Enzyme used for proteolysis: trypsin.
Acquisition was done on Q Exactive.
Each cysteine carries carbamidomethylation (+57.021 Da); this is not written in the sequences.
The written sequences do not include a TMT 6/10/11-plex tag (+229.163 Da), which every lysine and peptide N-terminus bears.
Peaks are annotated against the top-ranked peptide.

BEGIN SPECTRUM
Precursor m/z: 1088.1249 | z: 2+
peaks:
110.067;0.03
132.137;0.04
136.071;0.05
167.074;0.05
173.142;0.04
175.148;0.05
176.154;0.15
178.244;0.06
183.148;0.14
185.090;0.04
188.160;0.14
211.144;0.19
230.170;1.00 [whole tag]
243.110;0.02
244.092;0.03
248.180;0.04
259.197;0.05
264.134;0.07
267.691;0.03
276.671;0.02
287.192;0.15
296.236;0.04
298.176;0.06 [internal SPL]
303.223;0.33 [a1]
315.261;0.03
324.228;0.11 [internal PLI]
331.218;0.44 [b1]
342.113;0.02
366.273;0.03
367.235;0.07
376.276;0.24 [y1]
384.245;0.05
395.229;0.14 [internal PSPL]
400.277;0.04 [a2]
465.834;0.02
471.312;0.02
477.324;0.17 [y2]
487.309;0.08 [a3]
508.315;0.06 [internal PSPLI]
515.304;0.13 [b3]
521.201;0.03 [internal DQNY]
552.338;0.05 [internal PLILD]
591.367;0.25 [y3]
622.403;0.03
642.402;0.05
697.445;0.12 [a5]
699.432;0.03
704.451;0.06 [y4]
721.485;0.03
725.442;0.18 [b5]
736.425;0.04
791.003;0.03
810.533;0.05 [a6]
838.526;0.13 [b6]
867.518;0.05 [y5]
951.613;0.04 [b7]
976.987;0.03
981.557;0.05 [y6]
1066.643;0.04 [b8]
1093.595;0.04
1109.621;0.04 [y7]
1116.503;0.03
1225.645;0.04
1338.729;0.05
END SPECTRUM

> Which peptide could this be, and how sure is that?
TPSPLILDQNYINTK
Confidence in the match: confident
Could also be: none

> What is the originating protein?
Cyclin-L1 (CCNL1, Q9UK58), residues 164 to 178.

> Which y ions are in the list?
y1, y2, y3, y4, y5, y6 and y7.